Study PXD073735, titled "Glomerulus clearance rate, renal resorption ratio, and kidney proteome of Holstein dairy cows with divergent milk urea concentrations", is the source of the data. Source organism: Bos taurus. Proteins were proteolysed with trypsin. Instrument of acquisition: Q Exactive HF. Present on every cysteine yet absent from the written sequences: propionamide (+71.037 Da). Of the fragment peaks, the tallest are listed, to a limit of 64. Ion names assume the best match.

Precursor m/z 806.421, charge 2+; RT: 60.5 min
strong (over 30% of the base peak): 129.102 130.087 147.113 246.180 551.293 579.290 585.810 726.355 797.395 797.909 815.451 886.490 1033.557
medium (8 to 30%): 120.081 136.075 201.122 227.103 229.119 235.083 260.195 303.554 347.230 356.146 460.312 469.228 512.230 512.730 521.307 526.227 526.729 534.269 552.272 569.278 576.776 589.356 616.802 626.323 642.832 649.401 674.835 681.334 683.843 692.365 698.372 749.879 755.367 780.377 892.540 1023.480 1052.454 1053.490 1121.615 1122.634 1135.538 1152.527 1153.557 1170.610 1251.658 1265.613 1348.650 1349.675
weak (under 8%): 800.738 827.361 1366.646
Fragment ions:
- 147.113: y1 +K
- 246.180: y2 +V
- 347.230: y3 +T
- 460.312: y4 +L
- 589.356: y5 +E
- 815.451: y7 +PE
- 886.490: y8 +A
- 1033.557: y9 +F
- 1170.610: y10 +H
- 585.810: y10++
- 642.832: y11++ +N
- 692.365: y12++ +V
- 749.879: y13++ +D
- 229.119: b2 +LD
- 579.290: b5 +VNH
- 726.355: b6 +F
- 797.395: b7 +A
- 1023.480: b9 +PE
- 1152.527: b10 +E
- 576.776: b10++
- 1265.613: b11 +L
- 1366.646: b12 +T
- 683.843: b12++
- 129.102: y1-H2O
- 130.087: y1-NH3
- 780.377: b7-NH3
- 1348.650: b12-H2O
- 674.835: b12-H2O++
- 201.122: a2
- 551.293: a5
- 797.909: precursor-NH3++
- 227.103: int. PE
- 356.146: int. PEE
- 469.228: int. PEEL
- 120.081: Imm-F
Proposed peptides:
- LDVNHFAPEELTVK | very high
PTMs: none; Theoretical neutral mass: 1610.8304 Da; Intensity explained: 78%; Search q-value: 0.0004; Protein match: Heat shock protein beta-1 (HSPB1, Q3T149); Organism: Bos taurus; Measured neutral mass: 1610.827 Da; Specificity: one end was not made by the enzyme